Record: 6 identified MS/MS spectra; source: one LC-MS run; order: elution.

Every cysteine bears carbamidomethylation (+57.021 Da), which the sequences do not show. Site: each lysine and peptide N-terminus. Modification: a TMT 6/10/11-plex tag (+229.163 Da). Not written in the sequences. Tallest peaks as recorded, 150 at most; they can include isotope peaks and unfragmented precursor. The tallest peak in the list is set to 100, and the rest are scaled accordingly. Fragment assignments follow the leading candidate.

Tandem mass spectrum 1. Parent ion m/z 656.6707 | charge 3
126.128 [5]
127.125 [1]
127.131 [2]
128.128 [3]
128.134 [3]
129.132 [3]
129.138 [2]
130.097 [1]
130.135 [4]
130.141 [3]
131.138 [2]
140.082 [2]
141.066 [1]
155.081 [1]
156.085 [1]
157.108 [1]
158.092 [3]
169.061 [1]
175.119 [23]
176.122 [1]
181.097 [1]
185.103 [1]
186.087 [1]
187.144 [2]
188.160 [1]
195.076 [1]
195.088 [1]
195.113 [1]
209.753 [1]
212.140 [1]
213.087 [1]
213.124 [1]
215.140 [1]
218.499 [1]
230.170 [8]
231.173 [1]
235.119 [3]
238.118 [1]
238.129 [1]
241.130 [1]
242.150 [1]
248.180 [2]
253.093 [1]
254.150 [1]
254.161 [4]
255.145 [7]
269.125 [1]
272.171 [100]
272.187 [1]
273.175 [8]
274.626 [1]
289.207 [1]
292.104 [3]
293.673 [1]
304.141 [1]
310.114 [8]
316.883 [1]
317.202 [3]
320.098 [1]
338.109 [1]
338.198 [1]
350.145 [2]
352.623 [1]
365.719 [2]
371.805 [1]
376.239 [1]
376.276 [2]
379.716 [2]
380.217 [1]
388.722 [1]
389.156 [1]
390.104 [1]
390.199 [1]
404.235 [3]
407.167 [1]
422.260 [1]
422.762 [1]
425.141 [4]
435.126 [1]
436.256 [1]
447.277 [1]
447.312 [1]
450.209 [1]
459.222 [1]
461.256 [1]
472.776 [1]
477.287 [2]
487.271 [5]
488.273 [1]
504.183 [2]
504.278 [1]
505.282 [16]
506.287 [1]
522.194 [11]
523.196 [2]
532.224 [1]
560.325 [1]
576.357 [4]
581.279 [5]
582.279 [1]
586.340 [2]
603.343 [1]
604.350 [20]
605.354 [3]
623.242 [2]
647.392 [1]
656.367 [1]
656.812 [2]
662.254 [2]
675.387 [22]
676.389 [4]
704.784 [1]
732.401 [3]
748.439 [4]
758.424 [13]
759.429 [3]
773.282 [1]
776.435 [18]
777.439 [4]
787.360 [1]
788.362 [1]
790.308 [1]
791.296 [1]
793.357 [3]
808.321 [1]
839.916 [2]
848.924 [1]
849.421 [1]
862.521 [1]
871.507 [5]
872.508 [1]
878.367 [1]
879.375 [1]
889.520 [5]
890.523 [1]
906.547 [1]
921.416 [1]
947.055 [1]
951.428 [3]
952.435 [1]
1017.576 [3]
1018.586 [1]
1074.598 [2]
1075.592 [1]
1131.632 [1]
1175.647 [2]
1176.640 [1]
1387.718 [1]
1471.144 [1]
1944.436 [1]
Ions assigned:
y1	175.119
y2	272.171
y5	581.279
y7	793.357
y9	951.428
b1	317.202
b2	404.235
b3	505.282
b4	604.350
b5	675.387
b6	776.435
b7	889.520
b8	1017.576
b9	1074.598
b10	1175.647
b12	1387.718
b15(2+)	848.924
y1-H2O	157.108
y1-NH3	158.092
y2-H2O	254.161
y2-NH3	255.145
b3-H2O	487.271
b4-H2O	586.340
b6-H2O	758.424
b7-H2O	871.507
b15-H2O(2+)	839.916
a1	289.207
a2	376.239
a3	477.287
a4	576.357
a5	647.392
a6	748.439
int(QG)	186.087
int(TL-CO)	187.144
int(HG)	195.088
int(PD)	213.087
int(TL)	215.140
int(LQ)	242.150
int(DH)	253.093
int(DHG)	310.114
int(PDH)	350.145
int(PDHG)	407.167
int(DHGD)	425.141
int(PDHGD)	522.194
whole tag	230.170
tag reporter	126.128
tag reporter	127.125
tag reporter	127.131
tag reporter	128.128
tag reporter	128.134
tag reporter	129.132
tag reporter	129.138
tag reporter	130.135
tag reporter	130.141
tag reporter	131.138
y1+i	176.122
whole tag+i	231.173
y2+i	273.175
b3-H2O+i	488.273
b3+i	506.287
int(PDHGD)+i	523.196
y5+i	582.279
b4+i	605.354
b5+i	676.389
b6-H2O+i	759.429
b6+i	777.439
b15(2+)+i	849.421
b7-H2O+i	872.508
b7+i	890.523
y9+i	952.435
b8+i	1018.586
b9+i	1075.592
b10+i	1176.640
Best hit: SSTVATLQGTPDHGDPR, 0.99
Calculated mass: 1966.9911 Da
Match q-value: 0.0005

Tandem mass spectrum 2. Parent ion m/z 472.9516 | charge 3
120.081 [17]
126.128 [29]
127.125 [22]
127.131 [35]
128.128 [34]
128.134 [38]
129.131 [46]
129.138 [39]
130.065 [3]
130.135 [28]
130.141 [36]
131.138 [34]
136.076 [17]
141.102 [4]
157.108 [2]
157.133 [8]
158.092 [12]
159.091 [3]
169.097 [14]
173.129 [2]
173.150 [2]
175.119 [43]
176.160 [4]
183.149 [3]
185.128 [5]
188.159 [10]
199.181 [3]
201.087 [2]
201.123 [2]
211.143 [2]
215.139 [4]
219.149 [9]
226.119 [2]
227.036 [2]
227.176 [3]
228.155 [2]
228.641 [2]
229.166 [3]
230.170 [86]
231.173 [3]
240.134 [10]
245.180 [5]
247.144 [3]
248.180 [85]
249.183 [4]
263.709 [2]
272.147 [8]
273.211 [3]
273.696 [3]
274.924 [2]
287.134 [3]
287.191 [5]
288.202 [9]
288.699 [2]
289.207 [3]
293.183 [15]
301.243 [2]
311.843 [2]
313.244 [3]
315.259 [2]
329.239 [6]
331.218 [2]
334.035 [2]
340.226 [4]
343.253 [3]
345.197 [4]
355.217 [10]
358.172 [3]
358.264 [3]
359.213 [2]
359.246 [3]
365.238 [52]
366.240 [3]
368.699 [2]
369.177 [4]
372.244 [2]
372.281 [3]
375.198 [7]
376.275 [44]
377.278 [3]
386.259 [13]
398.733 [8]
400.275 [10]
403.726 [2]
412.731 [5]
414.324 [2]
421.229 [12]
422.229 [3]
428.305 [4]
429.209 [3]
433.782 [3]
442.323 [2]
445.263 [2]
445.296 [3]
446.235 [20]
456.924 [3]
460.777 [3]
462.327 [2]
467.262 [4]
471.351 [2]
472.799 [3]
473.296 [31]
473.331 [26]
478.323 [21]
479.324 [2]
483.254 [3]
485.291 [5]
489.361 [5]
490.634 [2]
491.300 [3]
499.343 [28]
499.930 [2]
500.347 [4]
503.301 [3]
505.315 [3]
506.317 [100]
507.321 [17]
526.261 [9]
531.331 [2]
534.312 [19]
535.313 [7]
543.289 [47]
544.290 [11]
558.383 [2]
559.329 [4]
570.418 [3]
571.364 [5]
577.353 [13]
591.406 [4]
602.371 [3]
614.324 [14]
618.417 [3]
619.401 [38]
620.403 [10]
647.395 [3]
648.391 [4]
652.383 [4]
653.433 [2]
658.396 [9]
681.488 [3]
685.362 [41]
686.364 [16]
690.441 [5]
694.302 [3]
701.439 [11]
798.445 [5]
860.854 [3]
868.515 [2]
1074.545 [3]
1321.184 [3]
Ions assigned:
y1	175.119
y3	375.198
y4	446.235
y5	543.289
y5(2+)	272.147
y6	614.324
y7	685.362
y8	798.445
b1	343.253
b2	506.317
b3	619.401
y1-H2O	157.108
y1-NH3	158.092
y2-NH3	287.134
y3-NH3	358.172
y4-NH3	429.209
y5-NH3	526.261
a1	315.259
a2	478.323
a3	591.406
int(AAP)	240.134
int(PAAE)	369.177
imm(Y)	136.076
whole tag	230.170
tag reporter	126.128
tag reporter	127.125
tag reporter	127.131
tag reporter	128.128
tag reporter	128.134
tag reporter	129.131
tag reporter	129.138
tag reporter	130.135
tag reporter	130.141
tag reporter	131.138
whole tag+i	231.173
a2+i	479.324
b2+i	507.321
y5+i	544.290
b3+i	620.403
y7+i	686.364
Best hit: LYLLAAPAAER, 0.99
Calculated mass: 1415.8339 Da
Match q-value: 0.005

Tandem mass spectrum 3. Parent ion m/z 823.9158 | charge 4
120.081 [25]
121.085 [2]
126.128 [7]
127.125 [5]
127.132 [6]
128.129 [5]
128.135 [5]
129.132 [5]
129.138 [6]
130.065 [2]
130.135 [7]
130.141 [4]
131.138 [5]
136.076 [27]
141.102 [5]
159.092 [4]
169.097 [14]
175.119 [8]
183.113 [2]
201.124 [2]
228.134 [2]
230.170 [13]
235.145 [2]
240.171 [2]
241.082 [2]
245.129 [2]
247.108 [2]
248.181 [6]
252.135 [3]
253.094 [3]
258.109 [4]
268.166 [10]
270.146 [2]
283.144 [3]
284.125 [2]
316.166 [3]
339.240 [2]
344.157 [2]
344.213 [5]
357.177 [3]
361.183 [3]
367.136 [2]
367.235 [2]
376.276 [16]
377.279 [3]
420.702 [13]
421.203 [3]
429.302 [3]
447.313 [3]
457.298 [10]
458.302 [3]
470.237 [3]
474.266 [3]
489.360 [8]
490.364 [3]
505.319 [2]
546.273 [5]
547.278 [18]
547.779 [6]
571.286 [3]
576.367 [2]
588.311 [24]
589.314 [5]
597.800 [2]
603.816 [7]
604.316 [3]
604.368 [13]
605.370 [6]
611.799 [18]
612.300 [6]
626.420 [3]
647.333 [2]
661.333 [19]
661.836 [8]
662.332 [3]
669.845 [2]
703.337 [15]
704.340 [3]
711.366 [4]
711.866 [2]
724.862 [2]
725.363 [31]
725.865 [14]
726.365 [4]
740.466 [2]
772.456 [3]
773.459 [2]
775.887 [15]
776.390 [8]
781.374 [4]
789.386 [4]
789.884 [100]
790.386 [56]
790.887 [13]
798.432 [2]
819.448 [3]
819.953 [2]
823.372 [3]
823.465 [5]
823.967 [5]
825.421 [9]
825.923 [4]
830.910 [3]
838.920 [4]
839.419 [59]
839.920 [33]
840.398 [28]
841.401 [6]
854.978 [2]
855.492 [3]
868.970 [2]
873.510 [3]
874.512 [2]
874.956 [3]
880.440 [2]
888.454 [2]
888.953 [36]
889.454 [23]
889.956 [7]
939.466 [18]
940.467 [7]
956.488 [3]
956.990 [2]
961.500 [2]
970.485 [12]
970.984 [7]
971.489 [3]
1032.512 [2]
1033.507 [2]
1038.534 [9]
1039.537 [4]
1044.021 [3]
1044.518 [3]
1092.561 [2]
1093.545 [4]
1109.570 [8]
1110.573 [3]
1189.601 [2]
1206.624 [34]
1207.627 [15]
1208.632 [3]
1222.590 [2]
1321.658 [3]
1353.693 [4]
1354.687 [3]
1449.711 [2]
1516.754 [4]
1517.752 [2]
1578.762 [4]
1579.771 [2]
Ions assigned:
y1	175.119
y3	361.183
y4	474.266
y5	588.311
y6	703.337
y7	840.398
y7(2+)	420.702
y8	939.466
y8(2+)	470.237
y9	1038.534
y10	1109.570
y11	1206.624
y11(2+)	603.816
y12	1353.693
y13	1516.754
b1	344.213
b3	546.273
b7	1093.545
b7(2+)	547.278
b8	1222.590
b8(2+)	611.799
b9	1321.658
b9(2+)	661.333
b10	1449.711
b10(2+)	725.363
b11	1578.762
b11(2+)	789.884
b12(2+)	839.419
b13(2+)	888.953
b14(2+)	970.485
b15(2+)	1044.021
y3-NH3	344.157
y5-NH3	571.286
y11-NH3	1189.601
b5-NH3	798.432
b6-NH3	961.500
b11-NH3(2+)	781.374
b12-NH3(2+)	830.910
int(PA-CO)	141.102
int(PA)	169.097
int(VQ)	228.134
int(FP)	245.129
int(HD)	253.094
int(QE)	258.109
int(PAV)	268.166
int(FPA)	316.166
int(EVQ)	357.177
int(HDN)	367.136
int(PAVV)	367.235
imm(F)	120.081
imm(Y)	136.076
whole tag	230.170
tag reporter	126.128
tag reporter	127.125
tag reporter	127.132
tag reporter	128.129
tag reporter	128.135
tag reporter	129.132
tag reporter	129.138
tag reporter	130.135
tag reporter	130.141
tag reporter	131.138
imm(F)+i	121.085
y7(2+)+i	421.203
b7(2+)+i	547.779
y5+i	589.314
y11(2+)+i	604.316
b8(2+)+i	612.300
b9(2+)+i	661.836
b9(2+)+2i	662.332
y6+i	704.340
b10(2+)+i	725.865
b10(2+)+2i	726.365
b11(2+)+i	790.386
b11(2+)+2i	790.887
b12(2+)+i	839.920
y7+i	841.401
b13(2+)+i	889.454
b13(2+)+2i	889.956
y8+i	940.467
b14(2+)+i	970.984
b14(2+)+2i	971.489
y9+i	1039.537
b15(2+)+i	1044.518
y10+i	1110.573
y11+i	1207.627
y11+2i	1208.632
y12+i	1354.687
y13+i	1517.752
b11+i	1579.771
Best hit: NSDRLYDEVQEVVYFPAVVHDNLGER, 0.99
Calculated mass: 3291.6363 Da
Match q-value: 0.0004

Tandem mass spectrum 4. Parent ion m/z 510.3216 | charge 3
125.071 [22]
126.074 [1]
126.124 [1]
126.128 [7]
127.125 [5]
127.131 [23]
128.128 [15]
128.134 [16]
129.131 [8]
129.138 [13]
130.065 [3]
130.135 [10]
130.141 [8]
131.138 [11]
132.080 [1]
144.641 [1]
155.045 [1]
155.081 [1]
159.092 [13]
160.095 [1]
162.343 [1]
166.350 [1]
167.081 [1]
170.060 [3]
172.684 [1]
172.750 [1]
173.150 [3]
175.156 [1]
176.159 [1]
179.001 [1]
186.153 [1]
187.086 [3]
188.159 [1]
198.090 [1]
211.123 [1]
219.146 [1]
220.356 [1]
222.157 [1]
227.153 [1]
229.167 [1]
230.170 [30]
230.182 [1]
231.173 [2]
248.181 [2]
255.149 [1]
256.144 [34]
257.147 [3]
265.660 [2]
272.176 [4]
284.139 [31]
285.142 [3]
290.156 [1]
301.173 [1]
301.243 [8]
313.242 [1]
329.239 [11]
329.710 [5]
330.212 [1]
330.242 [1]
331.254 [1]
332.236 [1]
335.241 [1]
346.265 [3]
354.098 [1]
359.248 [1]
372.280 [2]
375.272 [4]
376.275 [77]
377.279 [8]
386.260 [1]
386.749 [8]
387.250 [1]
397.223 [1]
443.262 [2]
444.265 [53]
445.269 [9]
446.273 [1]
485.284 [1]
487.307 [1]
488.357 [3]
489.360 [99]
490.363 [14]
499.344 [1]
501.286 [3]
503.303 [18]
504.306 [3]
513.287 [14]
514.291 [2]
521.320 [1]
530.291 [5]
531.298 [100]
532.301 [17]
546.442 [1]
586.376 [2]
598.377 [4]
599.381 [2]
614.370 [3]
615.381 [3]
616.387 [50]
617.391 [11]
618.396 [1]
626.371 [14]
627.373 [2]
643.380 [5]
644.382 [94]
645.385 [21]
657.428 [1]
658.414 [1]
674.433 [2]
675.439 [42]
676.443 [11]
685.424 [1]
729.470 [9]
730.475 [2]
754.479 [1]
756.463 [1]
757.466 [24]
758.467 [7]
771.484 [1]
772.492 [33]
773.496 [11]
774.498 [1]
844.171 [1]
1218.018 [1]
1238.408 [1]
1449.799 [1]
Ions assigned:
y1	376.275
y2	489.360
y3	675.439
y4	772.492
y4(2+)	386.749
b1	329.239
b2	444.265
b3	531.298
b4	644.382
b5	757.466
y1-NH3	359.248
y3-H2O	657.428
y3-NH3	658.414
y3-NH3(2+)	329.710
y4-H2O	754.479
b3-H2O	513.287
b4-H2O	626.371
a1	301.243
a3	503.303
a4	616.387
a5	729.470
int(PW-CO)	256.144
int(PW)	284.139
int(IPW)	397.223
imm(W)	159.092
whole tag	230.170
tag reporter	126.124
tag reporter	126.128
tag reporter	127.125
tag reporter	127.131
tag reporter	128.128
tag reporter	128.134
tag reporter	129.131
tag reporter	129.138
tag reporter	130.135
tag reporter	130.141
tag reporter	131.138
imm(W)+i	160.095
whole tag+i	231.173
int(PW-CO)+i	257.147
int(PW)+i	285.142
y3-NH3(2+)+i	330.212
b1+i	330.242
y1+i	377.279
y4(2+)+i	387.250
b2+i	445.269
b2+2i	446.273
y2+i	490.363
a3+i	504.306
b3-H2O+i	514.291
b3+i	532.301
a4+i	617.391
a4+2i	618.396
b4-H2O+i	627.373
b4+i	645.385
y3+i	676.443
a5+i	730.475
b5+i	758.467
y4+i	773.496
y4+2i	774.498
Best hit: VDSLIPWIK, 0.99
Calculated mass: 1527.9430 Da
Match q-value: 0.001

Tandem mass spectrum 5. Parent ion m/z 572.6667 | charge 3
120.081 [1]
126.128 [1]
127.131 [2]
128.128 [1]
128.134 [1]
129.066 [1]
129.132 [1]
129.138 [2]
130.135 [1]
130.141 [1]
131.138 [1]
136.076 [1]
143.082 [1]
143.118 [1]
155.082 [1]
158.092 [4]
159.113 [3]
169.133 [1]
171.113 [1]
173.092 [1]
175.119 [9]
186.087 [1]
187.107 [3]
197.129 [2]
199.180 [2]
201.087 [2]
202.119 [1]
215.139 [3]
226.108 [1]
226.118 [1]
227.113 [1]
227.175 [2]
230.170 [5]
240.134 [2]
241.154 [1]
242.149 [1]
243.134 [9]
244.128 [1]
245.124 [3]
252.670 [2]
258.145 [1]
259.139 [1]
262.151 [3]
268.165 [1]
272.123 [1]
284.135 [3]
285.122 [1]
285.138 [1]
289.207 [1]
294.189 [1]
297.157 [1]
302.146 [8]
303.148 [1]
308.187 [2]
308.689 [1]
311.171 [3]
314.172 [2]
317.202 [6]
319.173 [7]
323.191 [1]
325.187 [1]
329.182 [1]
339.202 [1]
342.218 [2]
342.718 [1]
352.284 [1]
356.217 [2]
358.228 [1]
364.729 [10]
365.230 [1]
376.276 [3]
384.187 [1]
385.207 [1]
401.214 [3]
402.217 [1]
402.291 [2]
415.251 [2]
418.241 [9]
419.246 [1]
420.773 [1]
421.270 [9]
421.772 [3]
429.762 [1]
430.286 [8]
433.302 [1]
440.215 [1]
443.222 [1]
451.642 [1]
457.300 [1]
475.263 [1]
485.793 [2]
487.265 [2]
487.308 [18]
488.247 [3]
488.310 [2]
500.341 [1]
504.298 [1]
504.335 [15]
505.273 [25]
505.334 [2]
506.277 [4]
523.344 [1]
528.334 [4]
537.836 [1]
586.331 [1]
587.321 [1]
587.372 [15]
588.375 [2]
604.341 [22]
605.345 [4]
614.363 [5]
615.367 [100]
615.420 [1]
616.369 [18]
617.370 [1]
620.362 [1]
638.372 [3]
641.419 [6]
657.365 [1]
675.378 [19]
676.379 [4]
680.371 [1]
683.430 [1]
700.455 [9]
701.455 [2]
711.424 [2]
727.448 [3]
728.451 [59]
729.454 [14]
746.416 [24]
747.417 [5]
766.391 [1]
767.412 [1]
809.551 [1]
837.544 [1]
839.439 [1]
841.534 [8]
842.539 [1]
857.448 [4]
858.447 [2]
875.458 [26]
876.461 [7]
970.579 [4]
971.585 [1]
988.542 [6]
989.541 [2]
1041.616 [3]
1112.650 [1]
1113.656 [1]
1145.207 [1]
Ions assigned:
y1	175.119
y2	262.151
y3	319.173
y4	418.241
y5	505.273
y6	604.341
y7	675.378
y8	746.416
y9	875.458
y10	988.542
b1	317.202
b2	430.286
b3	487.308
b4	615.367
b5	728.451
b6	841.534
b7	970.579
b8	1041.616
b9	1112.650
y1-NH3	158.092
y2-NH3	245.124
y3-NH3	302.146
y4-NH3	401.214
y5-H2O	487.265
y5-NH3	488.247
y6-H2O	586.331
y7-H2O	657.365
y9-H2O	857.448
b5-NH3	711.424
a1	289.207
a2	402.291
a4	587.372
a5	700.455
int(AA)	143.082
int(LG-CO)	143.118
int(VS-CO)	159.113
int(LG)	171.113
int(EA-CO)	173.092
int(GQ)	186.087
int(VS)	187.107
int(IL-CO)	199.180
int(EA)	201.087
int(LE-CO)	215.139
int(SVG-H2O)	226.118
int(IL)	227.175
int(AVS-H2O)	240.134
int(QI)	242.149
int(LE)	243.134
int(SVG)	244.128
int(AVS)	258.145
int(EAA)	272.123
int(LEA)	314.172
int(AAVS)	329.182
int(ILE)	356.217
int(LEAA)	385.207
whole tag	230.170
tag reporter	126.128
tag reporter	127.131
tag reporter	128.128
tag reporter	128.134
tag reporter	129.132
tag reporter	129.138
tag reporter	130.135
tag reporter	130.141
tag reporter	131.138
y3-NH3+i	303.148
y4-NH3+i	402.217
y4+i	419.246
b3+i	488.310
y5+i	506.277
a4+i	588.375
y6+i	605.345
b4+i	616.369
b4+2i	617.370
y7+i	676.379
a5+i	701.455
b5+i	729.454
y8+i	747.417
b6+i	842.539
y9-H2O+i	858.447
y9+i	876.461
b7+i	971.585
y10+i	989.541
b9+i	1113.656
Best hit: SLGQILEAAVSVGSR, 0.99
Calculated mass: 1714.9780 Da
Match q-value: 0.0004

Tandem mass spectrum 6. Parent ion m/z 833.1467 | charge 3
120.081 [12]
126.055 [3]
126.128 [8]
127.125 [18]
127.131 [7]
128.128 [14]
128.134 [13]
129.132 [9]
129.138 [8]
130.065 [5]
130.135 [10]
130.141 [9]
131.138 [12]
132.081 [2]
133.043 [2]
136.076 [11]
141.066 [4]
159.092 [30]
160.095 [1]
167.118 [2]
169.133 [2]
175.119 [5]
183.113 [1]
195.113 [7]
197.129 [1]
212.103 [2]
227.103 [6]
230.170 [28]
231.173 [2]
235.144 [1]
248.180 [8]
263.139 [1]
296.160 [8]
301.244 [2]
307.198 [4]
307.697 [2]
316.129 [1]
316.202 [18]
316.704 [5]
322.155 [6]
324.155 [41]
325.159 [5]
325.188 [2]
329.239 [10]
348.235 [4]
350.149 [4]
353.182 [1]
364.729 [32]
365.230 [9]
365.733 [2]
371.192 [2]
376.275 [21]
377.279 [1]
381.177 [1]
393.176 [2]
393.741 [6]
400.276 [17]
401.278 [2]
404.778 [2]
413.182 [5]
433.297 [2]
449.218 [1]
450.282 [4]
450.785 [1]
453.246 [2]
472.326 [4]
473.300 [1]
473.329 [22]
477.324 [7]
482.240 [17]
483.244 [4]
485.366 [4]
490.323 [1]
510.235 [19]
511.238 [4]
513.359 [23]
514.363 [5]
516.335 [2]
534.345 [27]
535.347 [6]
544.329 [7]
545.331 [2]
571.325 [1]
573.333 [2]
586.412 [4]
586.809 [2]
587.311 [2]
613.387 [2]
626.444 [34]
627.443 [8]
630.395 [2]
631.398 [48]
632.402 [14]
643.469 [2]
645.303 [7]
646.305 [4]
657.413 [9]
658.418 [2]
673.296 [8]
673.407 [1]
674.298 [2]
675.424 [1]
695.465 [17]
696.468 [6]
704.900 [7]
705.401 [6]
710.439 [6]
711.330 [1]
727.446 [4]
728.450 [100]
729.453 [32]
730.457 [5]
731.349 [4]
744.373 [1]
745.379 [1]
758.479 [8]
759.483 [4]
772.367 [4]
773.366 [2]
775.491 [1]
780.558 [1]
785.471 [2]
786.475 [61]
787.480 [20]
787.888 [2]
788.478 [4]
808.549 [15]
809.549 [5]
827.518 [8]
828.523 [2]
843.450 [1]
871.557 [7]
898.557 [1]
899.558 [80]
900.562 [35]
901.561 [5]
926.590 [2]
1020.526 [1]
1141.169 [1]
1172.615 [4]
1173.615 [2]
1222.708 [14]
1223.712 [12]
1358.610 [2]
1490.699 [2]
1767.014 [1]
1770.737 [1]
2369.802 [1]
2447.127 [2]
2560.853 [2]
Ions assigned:
y1	376.275
y2	477.324
y3	534.345
y4	631.398
y4(2+)	316.202
y5	728.450
y5(2+)	364.729
y6	827.518
y7	926.590
b1	329.239
b2	400.276
b3	513.359
b4	626.444
b5	786.475
b6	899.558
b9	1222.708
y3-H2O	516.335
y4-H2O	613.387
y4-H2O(2+)	307.198
y5-H2O	710.439
a1	301.244
a3	485.366
a5	758.479
int(PP-CO)	167.118
int(VP-CO)	169.133
int(PP)	195.113
int(VP)	197.129
int(PE)	227.103
int(YV-CO)	235.144
int(YV)	263.139
int(EW)	316.129
int(WY-CO)	322.155
int(PPE)	324.155
int(WY)	350.149
int(PPGT)	353.182
int(PEW)	413.182
int(WYV)	449.218
int(PPEW)	510.235
int(PPEWY)	673.296
int(PPEWYV)	772.367
imm(C(cam))	133.043
imm(Y)	136.076
imm(W)	159.092
whole tag	230.170
tag reporter	126.128
tag reporter	127.125
tag reporter	127.131
tag reporter	128.128
tag reporter	128.134
tag reporter	129.132
tag reporter	129.138
tag reporter	130.135
tag reporter	130.141
tag reporter	131.138
imm(W)+i	160.095
whole tag+i	231.173
y4-H2O(2+)+i	307.697
y4(2+)+i	316.704
int(PPE)+i	325.159
y5(2+)+i	365.230
y5(2+)+2i	365.733
y1+i	377.279
b2+i	401.278
int(PPEW)+i	511.238
b3+i	514.363
y3+i	535.347
b4+i	627.443
y4+i	632.402
int(PPEWY)+i	674.298
y5+i	729.453
y5+2i	730.457
a5+i	759.483
int(PPEWYV)+i	773.366
b5+i	787.480
b5+2i	788.478
y6+i	828.523
b6+i	900.562
b6+2i	901.561
b9+i	1223.712
Best hit: VALICLPPEWYVVPPGTK, 0.99
Calculated mass: 2496.4220 Da
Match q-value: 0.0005

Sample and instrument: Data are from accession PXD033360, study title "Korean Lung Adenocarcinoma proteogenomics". Derived from Homo sapiens. Sample conditions: material: lung tissue; clinical group: never-smoker lung adenocarcinoma without EGFR or ALK alteration; extract: tryptic peptides, high-pH reversed-phase fraction, global proteome; fraction: 2. Proteolysis: trypsin. Instrument: Q Exactive; fragmentation: HCD.